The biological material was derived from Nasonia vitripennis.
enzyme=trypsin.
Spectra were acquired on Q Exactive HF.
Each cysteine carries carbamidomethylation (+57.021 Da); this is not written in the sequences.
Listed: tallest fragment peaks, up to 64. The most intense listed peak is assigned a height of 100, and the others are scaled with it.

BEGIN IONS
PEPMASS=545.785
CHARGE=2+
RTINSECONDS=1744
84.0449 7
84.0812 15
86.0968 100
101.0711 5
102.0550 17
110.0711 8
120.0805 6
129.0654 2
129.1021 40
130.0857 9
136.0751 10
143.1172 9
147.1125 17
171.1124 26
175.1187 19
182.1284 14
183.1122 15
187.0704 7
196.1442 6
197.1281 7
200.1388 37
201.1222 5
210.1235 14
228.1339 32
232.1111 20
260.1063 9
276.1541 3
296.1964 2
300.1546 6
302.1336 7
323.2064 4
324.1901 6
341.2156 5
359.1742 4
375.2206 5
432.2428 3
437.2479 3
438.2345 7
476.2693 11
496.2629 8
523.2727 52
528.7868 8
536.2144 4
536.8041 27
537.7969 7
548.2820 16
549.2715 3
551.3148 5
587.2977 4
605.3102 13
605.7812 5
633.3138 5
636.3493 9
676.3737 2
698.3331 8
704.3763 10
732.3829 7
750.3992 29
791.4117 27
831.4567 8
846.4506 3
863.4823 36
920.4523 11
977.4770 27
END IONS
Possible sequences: {"LGESVETVEK": "high"}
Modified residues: none
Molecular formula: C46H79N11O19
Theoretical neutral mass: 1089.5554 Da
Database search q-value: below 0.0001
From protein: Sulfotransferase domain-containing protein (100116480, A0A7M7GCU1)
Position in protein: 116-125
Order not shown by the fragments: none
Interpreted peaks:
84.04  immonium E-18
84.08  immonium K-17
86.10  immonium L/I
102.06  immonium E
129.10  y(1)-18
130.09  y(1)-17
143.12  a(2)
147.11  y(1)
171.11  b(2)
276.15  y(2)
300.15  b(3)
375.22  y(3)
476.27  y(4)
587.30  y(5)-18
605.31  y(5)
698.33  b(7)-18
704.38  y(6)
791.41  y(7)
920.45  y(8)
977.48  y(9)
Further peaks fit a co-eluting peptide: QVINLPNHR (2+, m/z 545.81): y(1) 175.12, b(2) 228.13, b(3) 341.22, y(4) 523.27, y(6) 750.40, y(7) 863.48